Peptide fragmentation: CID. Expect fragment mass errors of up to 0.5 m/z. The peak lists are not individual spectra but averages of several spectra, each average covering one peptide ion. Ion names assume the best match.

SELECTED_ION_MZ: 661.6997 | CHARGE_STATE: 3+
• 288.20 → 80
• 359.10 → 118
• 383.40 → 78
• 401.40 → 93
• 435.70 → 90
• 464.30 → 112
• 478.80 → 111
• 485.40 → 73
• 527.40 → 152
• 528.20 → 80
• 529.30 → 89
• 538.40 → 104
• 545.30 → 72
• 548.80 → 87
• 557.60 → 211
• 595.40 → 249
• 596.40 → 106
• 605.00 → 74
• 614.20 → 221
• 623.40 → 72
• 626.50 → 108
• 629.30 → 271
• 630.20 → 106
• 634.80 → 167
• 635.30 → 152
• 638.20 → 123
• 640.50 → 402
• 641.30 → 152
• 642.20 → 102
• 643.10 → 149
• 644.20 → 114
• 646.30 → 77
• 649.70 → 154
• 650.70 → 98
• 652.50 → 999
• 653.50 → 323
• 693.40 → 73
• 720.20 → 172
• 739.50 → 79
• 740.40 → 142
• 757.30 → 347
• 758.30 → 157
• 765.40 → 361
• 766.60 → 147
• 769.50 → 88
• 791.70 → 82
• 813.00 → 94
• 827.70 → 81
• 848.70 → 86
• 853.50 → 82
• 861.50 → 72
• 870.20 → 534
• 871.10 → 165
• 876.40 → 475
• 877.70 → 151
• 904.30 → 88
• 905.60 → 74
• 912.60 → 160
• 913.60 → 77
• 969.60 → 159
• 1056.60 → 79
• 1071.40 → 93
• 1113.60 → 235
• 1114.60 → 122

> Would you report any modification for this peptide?
The answer is yes: oxidation on M2.

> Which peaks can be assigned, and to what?
288.20: y(2), 359.10: b(3), 401.40: y(3), 464.30: b(9)²⁺, 485.40: y(9)²⁺, 527.40: b(11)-H2O²⁺ or b(5)-H2O, 529.30: y(10)²⁺, 538.40: y(4), 545.30: b(5), 557.60: y(11)²⁺, 595.40: y(5), 596.40: y(5) isotope, 605.00: y(12)-H2O²⁺, 614.20: y(12)²⁺, 652.50: y(6), 653.50: y(6) isotope, 720.20: y(14)²⁺, 739.50: b(7)-H2O, 740.40: b(7)-NH3, 757.30: b(7), 758.30: b(7) isotope, 765.40: y(7), 766.60: y(7) isotope, 769.50: y(15)²⁺, 813.00: y(16)²⁺, 848.70: b(17)²⁺, 853.50: b(8)-NH3, 870.20: y(17)²⁺, 912.60: y(8), 913.60: y(8) isotope, 969.60: y(9), 1056.60: y(10), 1071.40: b(11), 1113.60: y(11), 1114.60: y(11) isotope

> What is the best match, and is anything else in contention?
PM[Oxidation]NSVLVIGSGFLGGHIIR
Probability: 99%